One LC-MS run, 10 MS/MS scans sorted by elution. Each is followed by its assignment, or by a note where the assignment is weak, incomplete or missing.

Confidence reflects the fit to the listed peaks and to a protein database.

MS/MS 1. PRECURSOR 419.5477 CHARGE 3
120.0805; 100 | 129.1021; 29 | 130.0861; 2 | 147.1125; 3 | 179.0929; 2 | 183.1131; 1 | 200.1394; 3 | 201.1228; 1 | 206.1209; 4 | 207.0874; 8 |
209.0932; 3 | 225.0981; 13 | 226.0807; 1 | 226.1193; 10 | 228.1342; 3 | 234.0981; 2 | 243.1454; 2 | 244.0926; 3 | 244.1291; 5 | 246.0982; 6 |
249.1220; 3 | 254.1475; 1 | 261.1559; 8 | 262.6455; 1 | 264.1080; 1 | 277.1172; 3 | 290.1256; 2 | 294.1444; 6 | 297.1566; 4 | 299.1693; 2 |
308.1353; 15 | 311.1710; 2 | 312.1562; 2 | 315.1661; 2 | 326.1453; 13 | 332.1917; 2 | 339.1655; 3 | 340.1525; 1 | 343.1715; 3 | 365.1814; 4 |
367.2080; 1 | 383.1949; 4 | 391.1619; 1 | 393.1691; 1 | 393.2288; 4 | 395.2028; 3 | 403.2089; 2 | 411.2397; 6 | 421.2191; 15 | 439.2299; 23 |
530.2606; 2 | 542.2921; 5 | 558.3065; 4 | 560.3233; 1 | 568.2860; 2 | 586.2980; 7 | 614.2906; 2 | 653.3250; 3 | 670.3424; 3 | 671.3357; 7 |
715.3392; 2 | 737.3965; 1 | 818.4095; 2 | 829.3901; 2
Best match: HSTIFEN(-17.03)LANK - low, 60%; or HSTIFENLAN(-17.03)K - very low, 5%; or anything else - very low, 35%
The fragments leave the site open.
Neutral mass: 1255.621 Da
Identified fragments (first sequence): 120.0805 is Imm-F | 129.1021 is y1-H2O | 130.0861 is y1-NH3 | 147.1125 is y1 | 207.0874 is b2-H2O | 225.0981 is b2 | 243.1454 is y2-H2O | 244.1291 is y2-NH3 | 249.1220 is int FE-CO | 261.1559 is y2 | 277.1172 is int FE | 299.1693 is int LAN | 308.1353 is b3-H2O | 315.1661 is y3-NH3 | 326.1453 is b3 | 332.1917 is y3 | 340.1525 is int EN(-17.03)L | 421.2191 is b4-H2O | 439.2299 is b4 | 542.2921 is y5 | 558.3065 is a5 | 568.2860 is b5-H2O | 586.2980 is b5 | 653.3250 is y6-H2O | 671.3357 is y6 | 715.3392 is b6 | 818.4095 is y7

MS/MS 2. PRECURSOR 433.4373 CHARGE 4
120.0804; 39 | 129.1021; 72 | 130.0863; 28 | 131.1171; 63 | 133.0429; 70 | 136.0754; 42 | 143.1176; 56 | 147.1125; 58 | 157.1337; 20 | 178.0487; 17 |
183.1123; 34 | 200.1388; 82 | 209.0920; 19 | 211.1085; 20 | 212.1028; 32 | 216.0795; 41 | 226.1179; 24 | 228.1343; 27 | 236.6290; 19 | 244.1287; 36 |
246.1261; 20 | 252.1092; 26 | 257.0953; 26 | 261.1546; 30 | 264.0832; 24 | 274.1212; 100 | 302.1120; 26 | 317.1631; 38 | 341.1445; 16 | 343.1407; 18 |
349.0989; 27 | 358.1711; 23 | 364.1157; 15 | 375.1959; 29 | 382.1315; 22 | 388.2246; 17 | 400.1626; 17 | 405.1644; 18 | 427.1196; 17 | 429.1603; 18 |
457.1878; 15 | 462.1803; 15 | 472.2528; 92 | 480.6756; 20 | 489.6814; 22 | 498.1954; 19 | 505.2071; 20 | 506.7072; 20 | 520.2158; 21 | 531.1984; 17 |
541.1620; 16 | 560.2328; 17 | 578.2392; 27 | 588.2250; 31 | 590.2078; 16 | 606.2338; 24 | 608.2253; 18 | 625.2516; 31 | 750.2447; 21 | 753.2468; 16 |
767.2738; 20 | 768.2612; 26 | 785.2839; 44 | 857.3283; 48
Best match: LC(+57.02)MGSGLNLC(+57.02)EPNNK with an aluminium ion in place of three protons (+23.958 Da); the site is not settled - fairly high, 90%
Taxon: Homo sapiens; Neutral mass: 1729.720 Da
Identified fragments: 129.1021 is y1-H2O | 130.0863 is y1-NH3 | 133.0429 is Imm-C(cam) | 147.1125 is y1 | 236.6290 is y4++ | 244.1287 is y2-NH3 | 246.1261 is a2 | 261.1546 is y2 | 274.1212 is b2 | 349.0989 is int C(+57.02)MG | 358.1711 is y3-NH3 | 375.1959 is y3 | 405.1644 is b3 | 427.1196 is int LC(+57.02)E(+23.96) | 462.1803 is b4 | 472.2528 is y4 | 498.1954 is y8-NH3++ | 506.7072 is y8++ | 531.1984 is b5-H2O | 541.1620 is int NLC(+57.02)E(+23.96) | 578.2392 is a6 | 588.2250 is b6-H2O | 606.2338 is b6 | 608.2253 is y5-NH3 | 625.2516 is y5 | 767.2738 is y6-H2O | 768.2612 is y6-NH3 | 785.2839 is y6

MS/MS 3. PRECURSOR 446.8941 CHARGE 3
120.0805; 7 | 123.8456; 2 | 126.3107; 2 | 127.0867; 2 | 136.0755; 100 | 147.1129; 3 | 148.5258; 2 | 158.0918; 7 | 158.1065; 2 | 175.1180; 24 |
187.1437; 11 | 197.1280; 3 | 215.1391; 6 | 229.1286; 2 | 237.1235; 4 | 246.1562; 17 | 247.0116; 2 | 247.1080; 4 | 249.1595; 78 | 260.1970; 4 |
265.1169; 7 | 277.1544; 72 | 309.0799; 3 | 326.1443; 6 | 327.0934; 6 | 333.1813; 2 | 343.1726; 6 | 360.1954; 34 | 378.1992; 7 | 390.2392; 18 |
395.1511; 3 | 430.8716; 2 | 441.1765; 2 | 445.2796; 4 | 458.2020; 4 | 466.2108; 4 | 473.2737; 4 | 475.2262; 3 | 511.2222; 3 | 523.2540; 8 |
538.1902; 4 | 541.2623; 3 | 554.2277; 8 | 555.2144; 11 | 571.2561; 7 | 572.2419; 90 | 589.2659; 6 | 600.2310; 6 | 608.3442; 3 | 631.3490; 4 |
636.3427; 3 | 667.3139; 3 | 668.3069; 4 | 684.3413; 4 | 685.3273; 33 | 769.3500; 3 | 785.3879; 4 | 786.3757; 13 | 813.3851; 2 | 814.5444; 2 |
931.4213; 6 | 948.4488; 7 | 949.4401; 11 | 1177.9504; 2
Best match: IYLYTLNDN(-17.03)AR - medium, 70%; or anything else - very low, 30%
Neutral mass: 1337.660 Da
Identified fragments: 136.0755 is Imm-Y | 158.0918 is y1-NH3 | 175.1180 is y1 | 187.1437 is int TL-CO | 197.1280 is int TL-H2O | 215.1391 is int TL | 229.1286 is y2-NH3 | 237.1235 is int YT-CO | 246.1562 is y2 | 247.1080 is int YT-H2O | 249.1595 is a2 | 265.1169 is int YT | 277.1544 is b2 | 326.1443 is y3-NH3 | 327.0934 is int NDN(-17.03) | 343.1726 is y3 | 390.2392 is b3 | 441.1765 is y4-NH3 | 458.2020 is y4 | 475.2262 is y8++ | 523.2540 is y9-NH3++ | 541.2623 is int YLYT | 554.2277 is y5-H2O | 555.2144 is y5-NH3 | 572.2419 is y5 | 636.3427 is b5-H2O | 667.3139 is y6-H2O | 668.3069 is y6-NH3 | 685.3273 is y6 | 769.3500 is y7-NH3 | 786.3757 is y7 | 931.4213 is y8-H2O | 949.4401 is y8

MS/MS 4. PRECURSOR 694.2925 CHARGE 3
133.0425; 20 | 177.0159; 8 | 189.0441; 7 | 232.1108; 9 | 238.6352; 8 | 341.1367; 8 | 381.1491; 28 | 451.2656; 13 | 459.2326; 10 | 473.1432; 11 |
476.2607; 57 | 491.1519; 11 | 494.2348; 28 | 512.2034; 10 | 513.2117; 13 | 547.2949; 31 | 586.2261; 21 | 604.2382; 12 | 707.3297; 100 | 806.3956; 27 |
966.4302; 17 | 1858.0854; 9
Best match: N(+0.98)GGTC(+57.02)LPENGNC(+57.02)VC(+57.02)APGFR - fairly high, 90%
Mods: deamidation on N1, carbamidomethylation on C5, carbamidomethylation on C12 and carbamidomethylation on C14; Taxon: Homo sapiens; Neutral mass: 2079.856 Da
Identified fragments: 133.0425 is Imm-C(cam) | 238.6352 is y4++ | 459.2326 is y4-NH3 | 473.1432 is b5-H2O | 476.2607 is y4 | 491.1519 is b5 | 547.2949 is y5 | 586.2261 is b6-H2O | 604.2382 is b6 | 707.3297 is y6 | 806.3956 is y7 | 966.4302 is y8

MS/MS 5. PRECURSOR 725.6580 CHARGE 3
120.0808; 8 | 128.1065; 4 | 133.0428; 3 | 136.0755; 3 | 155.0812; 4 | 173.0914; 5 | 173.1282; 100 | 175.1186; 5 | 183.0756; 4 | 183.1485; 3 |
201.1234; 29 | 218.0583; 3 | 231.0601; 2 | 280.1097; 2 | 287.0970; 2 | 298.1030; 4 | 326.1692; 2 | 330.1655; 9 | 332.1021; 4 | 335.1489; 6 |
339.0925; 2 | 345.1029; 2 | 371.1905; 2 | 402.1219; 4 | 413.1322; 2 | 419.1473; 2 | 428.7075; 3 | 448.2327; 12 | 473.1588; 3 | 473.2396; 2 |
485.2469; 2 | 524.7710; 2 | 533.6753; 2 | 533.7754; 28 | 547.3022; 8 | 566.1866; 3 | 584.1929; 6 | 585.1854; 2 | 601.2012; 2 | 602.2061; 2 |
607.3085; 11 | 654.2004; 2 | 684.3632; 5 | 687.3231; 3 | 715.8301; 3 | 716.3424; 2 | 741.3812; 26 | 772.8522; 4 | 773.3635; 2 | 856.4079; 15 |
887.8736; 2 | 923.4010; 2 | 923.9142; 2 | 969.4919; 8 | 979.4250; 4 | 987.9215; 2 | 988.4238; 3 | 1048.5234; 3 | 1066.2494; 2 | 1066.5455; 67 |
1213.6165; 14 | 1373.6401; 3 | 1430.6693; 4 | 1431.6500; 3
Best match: SIEADDNGC(+57.02)FPLDGHVLC(+57.02)R - high, 99%
Mods: carbamidomethylation on C9 and carbamidomethylation on C18; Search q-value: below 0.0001; Taxon: Homo sapiens; Neutral mass: 2173.952 Da; Specificity: one end was not made by the enzyme
Identified fragments: 120.0808 is Imm-F | 133.0428 is Imm-C(cam) | 173.1282 is a2 | 175.1186 is y1 | 201.1234 is b2 | 218.0583 is int GC(+57.02) | 231.0601 is int DD | 287.0970 is int DNG | 326.1692 is int PLD | 330.1655 is b3 | 332.1021 is int NGC(+57.02) | 335.1489 is y2 | 345.1029 is int DDN | 371.1905 is y6++ | 402.1219 is int DDNG | 428.7075 is y7++ | 448.2327 is y3 | 473.2396 is int FPLD | 485.2469 is y8++ | 524.7710 is y9-H2O++ | 533.7754 is y9++ | 547.3022 is y4 | 607.3085 is y10++ | 684.3632 is y5 | 687.3231 is y11++ | 715.8301 is y12++ | 741.3812 is y6 | 772.8522 is y13++ | 856.4079 is y7 | 887.8736 is y15++ | 923.4010 is y16++ | 969.4919 is y8 | 987.9215 is y17++ | 988.4238 is y17++ 13C | 1048.5234 is y9-H2O | 1066.5455 is y9 | 1213.6165 is y10 | 1373.6401 is y11 | 1430.6693 is y12

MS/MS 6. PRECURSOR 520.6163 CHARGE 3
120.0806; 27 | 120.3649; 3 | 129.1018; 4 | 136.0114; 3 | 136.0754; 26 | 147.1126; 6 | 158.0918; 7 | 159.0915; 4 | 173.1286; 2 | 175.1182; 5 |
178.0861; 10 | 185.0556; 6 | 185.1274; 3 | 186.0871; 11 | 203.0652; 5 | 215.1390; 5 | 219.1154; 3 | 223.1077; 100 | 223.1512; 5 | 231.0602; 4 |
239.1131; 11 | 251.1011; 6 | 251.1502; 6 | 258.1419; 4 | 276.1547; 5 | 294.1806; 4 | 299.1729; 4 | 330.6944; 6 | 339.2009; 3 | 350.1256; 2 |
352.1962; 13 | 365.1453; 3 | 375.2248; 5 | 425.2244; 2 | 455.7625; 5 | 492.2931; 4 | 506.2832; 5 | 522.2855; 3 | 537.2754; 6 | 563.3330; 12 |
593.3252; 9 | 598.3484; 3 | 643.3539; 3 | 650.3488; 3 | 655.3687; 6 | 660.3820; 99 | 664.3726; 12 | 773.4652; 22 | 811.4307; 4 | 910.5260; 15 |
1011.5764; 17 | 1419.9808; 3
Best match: SYNAITHLPAGIFR - high, 99%
Mods: none; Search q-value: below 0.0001; Taxon: Homo sapiens; Neutral mass: 1558.827 Da; Specificity: one end was not made by the enzyme
Identified fragments: 120.0806 is Imm-F | 136.0754 is Imm-Y | 158.0918 is y1-NH3 | 175.1182 is y1 | 185.1274 is int AI | 186.0871 is int NA | 215.1390 is int IT | 223.1077 is a2 | 239.1131 is int TH | 251.1011 is b2 | 251.1502 is int HL | 299.1729 is int NAI | 330.6944 is y6++ | 339.2009 is int LPAG | 352.1962 is int ITH | 365.1453 is b3 | 455.7625 is y8++ | 492.2931 is y4 | 506.2832 is y9++ | 563.3330 is y5 | 598.3484 is y11++ | 643.3539 is y6-NH3 | 655.3687 is y12++ | 660.3820 is y6 | 773.4652 is y7 | 910.5260 is y8 | 1011.5764 is y9

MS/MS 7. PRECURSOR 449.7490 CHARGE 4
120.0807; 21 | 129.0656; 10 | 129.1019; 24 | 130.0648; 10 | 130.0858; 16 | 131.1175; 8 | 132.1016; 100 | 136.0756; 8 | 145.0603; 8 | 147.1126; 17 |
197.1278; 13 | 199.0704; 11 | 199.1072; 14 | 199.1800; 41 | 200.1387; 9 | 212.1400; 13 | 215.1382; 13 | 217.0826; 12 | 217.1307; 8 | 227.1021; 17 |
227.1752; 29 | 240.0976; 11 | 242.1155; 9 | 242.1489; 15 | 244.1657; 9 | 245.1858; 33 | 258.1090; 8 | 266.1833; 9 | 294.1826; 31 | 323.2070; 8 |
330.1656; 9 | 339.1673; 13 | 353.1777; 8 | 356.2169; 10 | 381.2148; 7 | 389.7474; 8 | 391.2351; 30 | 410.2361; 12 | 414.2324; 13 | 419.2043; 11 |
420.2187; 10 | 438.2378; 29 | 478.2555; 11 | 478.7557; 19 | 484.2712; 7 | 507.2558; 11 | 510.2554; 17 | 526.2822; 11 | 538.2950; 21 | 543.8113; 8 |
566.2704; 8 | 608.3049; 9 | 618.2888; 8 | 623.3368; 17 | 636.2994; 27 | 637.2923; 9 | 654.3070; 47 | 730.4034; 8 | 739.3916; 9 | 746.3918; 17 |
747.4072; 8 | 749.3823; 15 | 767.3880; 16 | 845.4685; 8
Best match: LLEQPEIQVAHFPFK - high, 99%
Mods: none; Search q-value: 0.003; Taxon: Homo sapiens; Neutral mass: 1794.967 Da; Specificity: one end was not made by the enzyme
Identified fragments: 120.0807 is Imm-F | 129.1019 is y1-H2O | 130.0858 is y1-NH3 | 147.1126 is y1 | 199.1800 is a2 | 227.1752 is b2 | 294.1826 is y2 | 356.2169 is b3 | 391.2351 is y3 | 438.2378 is y11+++ | 478.7557 is y8-NH3++ | 484.2712 is b4 | 538.2950 is y4 | 543.8113 is y9++ | 746.3918 is y6 | 845.4685 is y7

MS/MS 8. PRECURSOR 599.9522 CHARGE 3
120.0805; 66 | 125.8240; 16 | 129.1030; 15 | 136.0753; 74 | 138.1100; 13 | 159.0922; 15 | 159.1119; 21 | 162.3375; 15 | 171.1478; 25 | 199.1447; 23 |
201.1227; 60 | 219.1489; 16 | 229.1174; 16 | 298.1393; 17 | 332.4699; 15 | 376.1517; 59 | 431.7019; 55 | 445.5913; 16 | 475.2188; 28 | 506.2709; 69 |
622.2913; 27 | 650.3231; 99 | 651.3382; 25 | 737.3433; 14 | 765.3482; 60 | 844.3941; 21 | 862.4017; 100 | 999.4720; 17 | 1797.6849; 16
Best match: DLM(+15.99)VFVTNPDGSPAYR - high, 99%
Mods: oxidation on M3; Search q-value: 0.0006; Taxon: Homo sapiens; Neutral mass: 1796.835 Da; Specificity: one end was not made by the enzyme
Identified fragments: 120.0805 is Imm-F | 136.0753 is Imm-Y | 201.1227 is a2 | 229.1174 is b2 | 376.1517 is b3 | 431.7019 is y8++ | 475.2188 is b4 | 506.2709 is y4 | 622.2913 is b5 | 650.3231 is y6 | 765.3482 is y7 | 844.3941 is y8-H2O | 862.4017 is y8

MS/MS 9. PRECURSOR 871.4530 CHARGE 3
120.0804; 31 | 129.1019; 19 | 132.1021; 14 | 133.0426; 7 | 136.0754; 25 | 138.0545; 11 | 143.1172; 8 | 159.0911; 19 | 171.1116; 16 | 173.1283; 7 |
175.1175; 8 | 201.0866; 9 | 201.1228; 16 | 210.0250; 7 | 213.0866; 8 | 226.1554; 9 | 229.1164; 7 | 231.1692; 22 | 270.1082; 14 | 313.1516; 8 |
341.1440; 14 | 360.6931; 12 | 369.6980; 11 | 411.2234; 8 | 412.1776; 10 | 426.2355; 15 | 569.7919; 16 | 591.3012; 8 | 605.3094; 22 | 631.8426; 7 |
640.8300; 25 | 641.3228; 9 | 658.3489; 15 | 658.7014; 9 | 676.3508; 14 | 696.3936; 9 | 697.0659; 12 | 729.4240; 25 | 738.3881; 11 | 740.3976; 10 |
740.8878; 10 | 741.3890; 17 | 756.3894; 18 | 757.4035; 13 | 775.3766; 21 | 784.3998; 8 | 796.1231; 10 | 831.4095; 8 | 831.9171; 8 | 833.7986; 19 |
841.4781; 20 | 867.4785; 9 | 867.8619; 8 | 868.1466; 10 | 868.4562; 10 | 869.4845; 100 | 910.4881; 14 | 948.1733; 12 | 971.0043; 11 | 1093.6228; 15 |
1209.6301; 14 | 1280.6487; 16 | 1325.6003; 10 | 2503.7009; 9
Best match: RTGPAATTLPDGAAAESLVESSEVAVI - fairly high, 90%
Mods: none; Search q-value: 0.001; Taxon: Homo sapiens; Neutral mass: 2611.337 Da; Specificity: one end was not made by the enzyme
Identified fragments: 132.1021 is y1 | 231.1692 is y2 | 270.1082 is int PDG | 341.1440 is int PDGA | 369.6980 is b8-H2O++ | 426.2355 is b9-H2O++ | 569.7919 is b12++ | 605.3094 is b13++ | 640.8300 is b14++ | 676.3508 is b15++ | 738.3881 is b8-H2O | 740.8878 is b16++ | 741.3890 is b16++ 13C | 756.3894 is b8 | 775.3766 is b17-H2O++ | 784.3998 is b17++ | 831.9171 is b18-H2O++ | 869.4845 is b9 | 1209.6301 is b13 | 1280.6487 is b14

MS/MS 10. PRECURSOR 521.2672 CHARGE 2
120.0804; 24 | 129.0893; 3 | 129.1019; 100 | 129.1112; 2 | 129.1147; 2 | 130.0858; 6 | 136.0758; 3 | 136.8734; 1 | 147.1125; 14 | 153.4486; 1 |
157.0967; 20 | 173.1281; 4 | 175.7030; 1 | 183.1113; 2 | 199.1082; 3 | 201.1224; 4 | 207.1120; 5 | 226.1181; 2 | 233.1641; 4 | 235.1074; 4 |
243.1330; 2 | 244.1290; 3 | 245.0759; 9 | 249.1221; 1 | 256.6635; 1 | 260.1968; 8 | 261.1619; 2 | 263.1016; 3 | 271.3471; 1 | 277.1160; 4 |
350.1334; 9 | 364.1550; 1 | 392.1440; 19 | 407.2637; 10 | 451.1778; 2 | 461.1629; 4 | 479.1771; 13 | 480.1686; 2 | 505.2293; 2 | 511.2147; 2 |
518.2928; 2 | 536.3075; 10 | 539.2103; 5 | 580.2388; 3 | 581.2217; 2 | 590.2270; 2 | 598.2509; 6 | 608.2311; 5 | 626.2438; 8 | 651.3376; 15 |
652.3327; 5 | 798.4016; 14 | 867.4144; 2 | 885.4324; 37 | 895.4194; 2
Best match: (+43.01)-ISFDEFIK - fairly high, 85%; or anything else - very low, 15%
Mods: carbamylation on the N-terminus; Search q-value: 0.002; Taxon: Homo sapiens; Neutral mass: 1040.520 Da
Identified fragments: 120.0804 is Imm-F | 129.1019 is a1 | 130.0858 is y1-NH3 | 147.1125 is y1 | 157.0967 is b1 | 207.1120 is int SF-CO | 226.1181 is b2-H2O | 233.1641 is int FI-CO | 235.1074 is int SF | 244.1290 is b2 | 245.0759 is int DE | 249.1221 is int EF-CO | 260.1968 is y2 | 261.1619 is int FI | 263.1016 is int FD | 277.1160 is int EF | 350.1334 is int SFD | 392.1440 is int FDE | 407.2637 is y3 | 479.1771 is int SFDE | 505.2293 is int DEFI | 518.2928 is y4-H2O | 536.3075 is y4 | 539.2103 is int FDEF | 651.3376 is y5 | 798.4016 is y6 | 885.4324 is y7 | 895.4194 is b7

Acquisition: Sample source (organism): Homo sapiens. The study compares the secreted proteome of human bone marrow mesenchymal stromal cells with that of leukocyte- and platelet-rich fibrin, an established growth-factor therapy, in the context of wound healing and regeneration. Conditioned media from three donors per group were analysed by label-free quantitative proteomics, with an additional pooled sample per group. Sample details: material: L-PRF conditioned medium; extract: conditioned medium, 3 kDa ultrafiltration. Protease for the digest: trypsin. Fragmentation by HCD; spectra measured on LTQ Orbitrap Elite.